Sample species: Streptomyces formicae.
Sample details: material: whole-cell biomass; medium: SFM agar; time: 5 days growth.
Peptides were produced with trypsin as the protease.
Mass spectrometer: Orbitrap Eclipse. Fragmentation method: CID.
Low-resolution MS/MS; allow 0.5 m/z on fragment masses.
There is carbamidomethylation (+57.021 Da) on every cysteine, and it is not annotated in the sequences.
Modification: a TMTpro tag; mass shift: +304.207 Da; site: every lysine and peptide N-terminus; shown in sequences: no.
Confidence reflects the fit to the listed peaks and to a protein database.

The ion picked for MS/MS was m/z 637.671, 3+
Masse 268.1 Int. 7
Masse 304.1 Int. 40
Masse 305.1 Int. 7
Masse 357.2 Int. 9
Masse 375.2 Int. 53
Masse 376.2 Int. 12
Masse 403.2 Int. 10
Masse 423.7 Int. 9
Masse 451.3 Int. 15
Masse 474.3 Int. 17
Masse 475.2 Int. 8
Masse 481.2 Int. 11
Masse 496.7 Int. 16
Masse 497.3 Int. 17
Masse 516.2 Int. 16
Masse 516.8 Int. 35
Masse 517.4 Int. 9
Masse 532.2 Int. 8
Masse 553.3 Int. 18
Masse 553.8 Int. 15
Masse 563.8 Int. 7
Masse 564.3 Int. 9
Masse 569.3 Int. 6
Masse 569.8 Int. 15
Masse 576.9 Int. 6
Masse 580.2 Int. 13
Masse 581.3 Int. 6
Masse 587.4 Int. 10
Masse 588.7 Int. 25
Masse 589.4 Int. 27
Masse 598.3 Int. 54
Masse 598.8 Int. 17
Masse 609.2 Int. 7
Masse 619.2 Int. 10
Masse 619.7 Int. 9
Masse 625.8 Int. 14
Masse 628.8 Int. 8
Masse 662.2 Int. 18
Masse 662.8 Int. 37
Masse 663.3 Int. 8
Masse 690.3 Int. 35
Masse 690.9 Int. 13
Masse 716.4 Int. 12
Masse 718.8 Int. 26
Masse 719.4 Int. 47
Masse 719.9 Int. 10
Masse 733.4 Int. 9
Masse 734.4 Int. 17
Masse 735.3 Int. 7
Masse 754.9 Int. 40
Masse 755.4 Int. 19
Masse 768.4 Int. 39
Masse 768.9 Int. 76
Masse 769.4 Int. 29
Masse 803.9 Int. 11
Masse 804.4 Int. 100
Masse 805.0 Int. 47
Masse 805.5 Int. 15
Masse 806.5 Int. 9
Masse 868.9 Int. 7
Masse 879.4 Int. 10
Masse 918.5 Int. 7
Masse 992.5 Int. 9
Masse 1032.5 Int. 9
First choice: STSPWEIAM[+15.9949]LVAER selected as M+1 0.90
Chemical formula: C78[13C]7H137N19[15N]2O26S | Calculated mass: 1908.9940 Da | Share of listed intensity explained: 33% | Backbone bonds with an ion: 9 of 13 | Measured neutral mass: 1909.991 Da (M+1 peak)
Fragment annotation: 304.1 y2 | 375.2 y3 | 474.3 y4 | 587.4 y5 | 734.4 y6 | 403.2 y7²⁺ | 918.5 y8 | 580.2 b3 | 992.5 b6 | 553.3 b7²⁺ | 588.7 b8²⁺ | 662.8 b9²⁺ | 719.4 b10²⁺ | 768.4 b11²⁺ | 803.9 b12²⁺ | 868.9 b13²⁺ | 357.2 y3-H2O | 569.3 y5-H2O | 716.4 y6-H2O | 376.2 y3 iso1 | 581.3 b3 iso1 | 735.3 y6 iso1